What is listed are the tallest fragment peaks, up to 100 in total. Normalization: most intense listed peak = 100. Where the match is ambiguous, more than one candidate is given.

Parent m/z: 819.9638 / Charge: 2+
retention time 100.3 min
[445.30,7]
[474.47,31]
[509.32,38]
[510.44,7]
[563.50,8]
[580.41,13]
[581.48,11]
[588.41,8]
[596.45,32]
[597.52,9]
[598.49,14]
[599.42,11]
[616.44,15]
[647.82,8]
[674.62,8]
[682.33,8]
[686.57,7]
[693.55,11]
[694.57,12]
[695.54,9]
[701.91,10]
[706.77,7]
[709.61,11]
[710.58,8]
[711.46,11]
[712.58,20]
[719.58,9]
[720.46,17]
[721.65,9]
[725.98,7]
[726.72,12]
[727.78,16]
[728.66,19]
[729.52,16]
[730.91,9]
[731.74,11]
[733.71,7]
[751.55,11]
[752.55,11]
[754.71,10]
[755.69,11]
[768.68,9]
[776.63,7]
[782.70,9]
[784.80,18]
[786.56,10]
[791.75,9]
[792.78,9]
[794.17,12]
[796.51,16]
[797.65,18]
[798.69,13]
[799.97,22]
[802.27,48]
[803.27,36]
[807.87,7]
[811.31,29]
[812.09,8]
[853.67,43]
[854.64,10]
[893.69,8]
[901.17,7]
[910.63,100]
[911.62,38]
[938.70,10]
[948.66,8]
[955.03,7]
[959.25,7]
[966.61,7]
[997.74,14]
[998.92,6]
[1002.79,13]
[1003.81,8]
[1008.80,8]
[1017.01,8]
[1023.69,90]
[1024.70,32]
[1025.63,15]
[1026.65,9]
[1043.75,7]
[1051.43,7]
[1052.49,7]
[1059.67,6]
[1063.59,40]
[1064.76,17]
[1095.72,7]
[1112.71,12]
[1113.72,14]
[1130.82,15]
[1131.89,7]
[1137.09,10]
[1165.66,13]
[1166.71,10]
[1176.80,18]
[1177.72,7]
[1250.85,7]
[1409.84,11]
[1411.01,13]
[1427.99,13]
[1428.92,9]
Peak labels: y_5 = 509.32 | y_6 +S = 596.45 | y_7 +L = 709.61 | y_8 +S = 796.51 | y_9 +G = 853.67 | y_10 +G = 910.63 | y_11 +I = 1023.69 | y_13 +NI = 1250.85 | y_15++ +LS = 725.98 | y_16++ +T = 776.63 | b_6 = 616.44 | b_7 +I = 729.52 | b_8 +G = 786.56 | b_11 +GSL = 1043.75 | b_12 +S = 1130.82 | b_15 +PTV = 1427.99 | b_6-H2O = 598.49 | b_7-H2O = 711.46 | b_12-H2O = 1112.71 | b_15-H2O = 1409.84 | a_6 = 588.41 | precursor-H2O++ = 811.31 | y_5 isotope = 510.44 | y_6 isotope = 597.52 | y_9 isotope = 854.64 | y_10 isotope = 911.62 | y_11 isotope = 1024.70 | b_12 isotope = 1131.89 | b_15 isotope = 1428.92
ID: STLSNIIGGSLSPTVGK[Label:13C(6)15N(2)]
Estimated probability: 99%
PTMs: a heavy SILAC label on K17
Chemical formula: C64[13C]6H123N17[15N]2O25
Error: +3.1 ppm
Matched intensity: 42%
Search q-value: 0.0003
Stretches of unproven order: L3-S4, N5-I6, P13-V15, G16-K17

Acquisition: Species sampled: Staphylococcus aureus subsp. aureus str. Newman. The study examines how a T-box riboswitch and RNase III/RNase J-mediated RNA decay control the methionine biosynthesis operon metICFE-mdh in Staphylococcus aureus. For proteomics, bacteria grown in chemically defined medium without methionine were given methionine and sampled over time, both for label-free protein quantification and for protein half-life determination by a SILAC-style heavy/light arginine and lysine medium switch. Glass-bead lysis, TCEP reduction, iodoacetamide alkylation, tryptic in-solution digest, C18 ZipTip desalting; nanoLC (20 cm C18, 180 min acetonitrile gradient) on Orbitrap Elite/Velos Pro, full scan at 60,000 resolution, top-20 CID MS/MS in ion trap. Digestion: trypsin. The method of fragmentation was CID. Fragment m/z values are accurate only to about 0.5.